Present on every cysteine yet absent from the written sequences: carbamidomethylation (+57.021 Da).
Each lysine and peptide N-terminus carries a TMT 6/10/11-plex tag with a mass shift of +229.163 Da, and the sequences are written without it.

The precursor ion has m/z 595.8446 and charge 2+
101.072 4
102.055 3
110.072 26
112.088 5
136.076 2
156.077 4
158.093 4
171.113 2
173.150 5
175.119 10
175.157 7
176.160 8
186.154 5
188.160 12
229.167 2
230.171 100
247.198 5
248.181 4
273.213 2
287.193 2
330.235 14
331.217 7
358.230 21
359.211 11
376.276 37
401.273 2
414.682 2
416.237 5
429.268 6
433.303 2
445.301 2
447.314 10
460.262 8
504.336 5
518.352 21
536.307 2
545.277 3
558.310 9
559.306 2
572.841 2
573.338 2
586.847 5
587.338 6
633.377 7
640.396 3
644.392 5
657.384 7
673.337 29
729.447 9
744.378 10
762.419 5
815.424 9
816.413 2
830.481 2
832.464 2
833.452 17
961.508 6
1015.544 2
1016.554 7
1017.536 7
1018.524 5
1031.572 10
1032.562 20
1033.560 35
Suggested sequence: QAEDAAK (very strong)
Molecular formula: C45[13C]8H89N11[15N]2O17
Monoisotopic mass: 1189.6708 Da
Precursor error: +3.2 ppm
Share of listed intensity explained: 51%
Backbone bonds with an ion: 6 of 6
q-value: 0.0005
Species: Homo sapiens
Stretches of unproven order: none
Fragment annotation: Imm-Q 101.072 | Imm-E 102.055 | tag ion 230.171 | a1 330.235 | b1 358.230 | y1 376.276 | a2 401.273 | b2 429.268 | y2 447.314 | y3 518.352 | b3 558.310 | precursor-NH3^2 587.338 | y4 633.377 | b4 673.337 | b5 744.378 | y5 762.419 | y6 833.452

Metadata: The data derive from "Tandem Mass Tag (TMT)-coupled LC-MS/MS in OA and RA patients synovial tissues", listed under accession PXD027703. Species: Homo sapiens. Sample conditions: run type: fraction series; material: synovial tissue; mixed groups: rheumatoid arthritis pools and osteoarthritis pools; extract: high pH reversed-phase peptide fraction. Peptides were generated by digestion with trypsin. Precursors were fragmented using HCD; instrument: Q Exactive.